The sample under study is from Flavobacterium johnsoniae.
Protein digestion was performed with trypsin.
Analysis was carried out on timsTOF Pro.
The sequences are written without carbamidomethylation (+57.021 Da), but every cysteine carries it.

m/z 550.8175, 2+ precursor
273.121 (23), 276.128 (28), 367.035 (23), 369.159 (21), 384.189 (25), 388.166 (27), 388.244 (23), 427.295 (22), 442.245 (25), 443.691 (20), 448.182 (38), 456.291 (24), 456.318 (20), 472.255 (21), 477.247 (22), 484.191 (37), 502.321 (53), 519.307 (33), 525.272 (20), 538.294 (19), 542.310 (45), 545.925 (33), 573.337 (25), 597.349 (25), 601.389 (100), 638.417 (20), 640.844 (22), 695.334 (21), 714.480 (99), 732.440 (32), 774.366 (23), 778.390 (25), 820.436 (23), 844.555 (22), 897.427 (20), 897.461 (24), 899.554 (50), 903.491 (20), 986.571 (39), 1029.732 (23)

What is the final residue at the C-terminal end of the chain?
That is lysine (K).

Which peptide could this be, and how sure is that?
NSGQLVELIK
Match probability: 0.99
Competing matches: nothing close

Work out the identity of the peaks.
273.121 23 ?
276.128 28 ?
367.035 23 ?
369.159 21 ?
384.189 25 ?
388.166 27 ?
388.244 23 ?
427.295 22 ?
442.245 25 ?
443.691 20 ?
448.182 38 ?
456.291 24 ?
456.318 20 ?
472.255 21 ?
477.247 22 ?
484.191 37 ?
502.321 53 y4
519.307 33 ?
525.272 20 ?
538.294 19 ?
542.310 45 prec-NH3²⁺
545.925 33 ?
573.337 25 ?
597.349 25 ?
601.389 100 y5
638.417 20 ?
640.844 22 ?
695.334 21 ?
714.480 99 y6
732.440 32 ?
774.366 23 ?
778.390 25 ?
820.436 23 ?
844.555 22 ?
897.427 20 ?
897.461 24 ?
899.554 50 y8
903.491 20 ?
986.571 39 ?
1029.732 23 ?

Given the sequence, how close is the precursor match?
The m/z calculates to 550.8191, so the error is -3.0 ppm.

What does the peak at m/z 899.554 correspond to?
Assignment for m/z 899.554: y8, i.e. the last 8 residues (GQLVELIK), charge 1+.

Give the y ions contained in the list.
y4, y5, y6 and y8.